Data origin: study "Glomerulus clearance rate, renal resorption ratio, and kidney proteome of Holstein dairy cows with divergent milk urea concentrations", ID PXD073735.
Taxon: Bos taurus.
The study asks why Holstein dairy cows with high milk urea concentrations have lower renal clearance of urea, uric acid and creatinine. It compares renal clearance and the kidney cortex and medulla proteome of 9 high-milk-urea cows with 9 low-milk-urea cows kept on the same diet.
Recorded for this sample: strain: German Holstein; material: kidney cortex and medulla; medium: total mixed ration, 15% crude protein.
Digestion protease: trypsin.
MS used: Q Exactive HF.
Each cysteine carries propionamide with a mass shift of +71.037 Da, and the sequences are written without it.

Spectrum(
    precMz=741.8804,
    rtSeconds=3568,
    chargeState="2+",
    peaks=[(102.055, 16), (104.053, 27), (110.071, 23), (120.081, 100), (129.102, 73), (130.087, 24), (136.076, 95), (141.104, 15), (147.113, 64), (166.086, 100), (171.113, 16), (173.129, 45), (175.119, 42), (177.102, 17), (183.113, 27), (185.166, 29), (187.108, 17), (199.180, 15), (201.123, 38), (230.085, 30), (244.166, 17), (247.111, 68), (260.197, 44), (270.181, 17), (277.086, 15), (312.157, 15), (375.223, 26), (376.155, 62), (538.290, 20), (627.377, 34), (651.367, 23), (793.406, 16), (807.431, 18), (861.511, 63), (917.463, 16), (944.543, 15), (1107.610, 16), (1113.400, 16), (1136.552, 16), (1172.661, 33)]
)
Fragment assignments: 147.113: y1 +K, 260.197: y2 +L, 375.223: y3 +D, 538.290: y4 +Y, 651.367: y5 +L, 861.511: y7 +PL, 1107.610: y9 +VM(ox), 247.111: b2 +VM(ox), 376.155: b3 +E, 129.102: y1-H2O, 130.087: y1-NH3, 944.543: y8-CH4SO, 1172.661: y10-CH4SO, 183.113: b2-CH4SO, 312.157: b3-CH4SO, 102.055: E immonium, 104.053: M immonium, 136.076: Y immonium
Suggested sequence: VM(ox)EVM(ox)PLLYDLK
ID confidence: 0.99
Close rivals: n/a
Precursor error: -3.2 ppm
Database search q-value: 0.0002
Observed mass: 1481.746 Da
Stretches of unproven order: V1-M2, V4-M5, P6-L7